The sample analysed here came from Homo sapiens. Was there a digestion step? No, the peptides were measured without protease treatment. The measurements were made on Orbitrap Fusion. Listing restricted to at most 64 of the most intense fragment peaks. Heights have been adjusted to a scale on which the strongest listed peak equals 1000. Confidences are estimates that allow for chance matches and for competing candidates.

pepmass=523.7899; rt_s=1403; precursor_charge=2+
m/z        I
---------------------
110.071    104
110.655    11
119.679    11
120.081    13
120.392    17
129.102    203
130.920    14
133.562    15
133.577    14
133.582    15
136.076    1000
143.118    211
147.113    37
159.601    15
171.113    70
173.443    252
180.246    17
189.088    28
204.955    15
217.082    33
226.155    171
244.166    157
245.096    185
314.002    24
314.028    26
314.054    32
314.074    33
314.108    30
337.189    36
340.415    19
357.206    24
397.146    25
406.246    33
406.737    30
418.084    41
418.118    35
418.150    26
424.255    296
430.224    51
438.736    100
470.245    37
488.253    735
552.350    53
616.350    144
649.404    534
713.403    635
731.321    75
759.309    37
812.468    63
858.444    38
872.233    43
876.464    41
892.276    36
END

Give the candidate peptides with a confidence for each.
GLYPKPM[Oxidation]PK, firm, 99%

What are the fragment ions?
147.113 → y1
244.166 → y2
488.253 → y4
616.350 → y5
713.403 → y6
357.206 → y6^2
876.464 → y7
438.736 → y7^2
171.113 → b2
129.102 → y1-H2O
226.155 → y2-H2O
424.255 → y4-CH4SO
470.245 → y4-H2O
552.350 → y5-CH4SO
649.404 → y6-CH4SO
812.468 → y7-CH4SO
406.737 → y7-CH4SO^2
430.224 → y7-NH3^2
143.118 → a2
245.096 → int(PM[Oxidation])
136.076 → immonium Y

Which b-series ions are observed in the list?
b2.